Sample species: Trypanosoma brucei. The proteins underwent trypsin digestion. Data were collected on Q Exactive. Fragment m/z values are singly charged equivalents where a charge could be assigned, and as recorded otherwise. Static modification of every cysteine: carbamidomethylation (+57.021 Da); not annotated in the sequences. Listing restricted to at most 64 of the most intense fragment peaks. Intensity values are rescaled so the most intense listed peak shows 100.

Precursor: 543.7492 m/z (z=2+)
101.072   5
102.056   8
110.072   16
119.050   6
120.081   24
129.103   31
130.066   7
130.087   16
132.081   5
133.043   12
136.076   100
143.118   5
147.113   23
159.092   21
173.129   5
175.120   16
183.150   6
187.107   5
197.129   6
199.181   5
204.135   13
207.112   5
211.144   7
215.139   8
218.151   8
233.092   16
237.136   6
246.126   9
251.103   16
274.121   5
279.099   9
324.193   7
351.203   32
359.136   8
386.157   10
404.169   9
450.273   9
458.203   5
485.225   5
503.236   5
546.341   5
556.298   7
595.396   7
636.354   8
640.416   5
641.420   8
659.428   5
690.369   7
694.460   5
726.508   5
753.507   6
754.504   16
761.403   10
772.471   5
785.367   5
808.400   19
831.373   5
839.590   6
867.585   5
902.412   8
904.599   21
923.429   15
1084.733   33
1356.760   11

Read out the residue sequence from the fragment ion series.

The precursor ion (m/z 543.7492, charge 2+) has a neutral mass of 1085.484 Da.

y ladder (C-terminus first), start = water + proton (19.018):
y1 147.113: +128.095 = K
y2 204.135: +57.022 = G
y3 351.203: +147.068 = F
y4 450.273: +99.070 = V
y5 636.354: +186.081 = W
y7 808.400: +172.046 = perhaps D + G (order unknown)
y8 923.429: +115.029 = D
MH+ - last y ion: 163.06 = Y

Putting the steps together: YD[172.046]WVFGK. This is not a full sequence.

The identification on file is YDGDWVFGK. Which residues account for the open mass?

GD weighs 172.048, for the gap of 172.046.
Its calculated mass is 1085.482 Da, and the precursor gives 1085.484.

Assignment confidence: 99%
Peak identities:
136.076,immonium Y
351.203,y3
129.103,y1-H2O
120.081,immonium F
147.113,y1
159.092,immonium W
808.400,y7
130.087,y1-NH3
251.103,a2
923.429,y8
204.135,y2
450.273,y4
279.099,b2
359.136,internal GDW
636.354,y5
187.107,y2-NH3
458.203,internal GDWV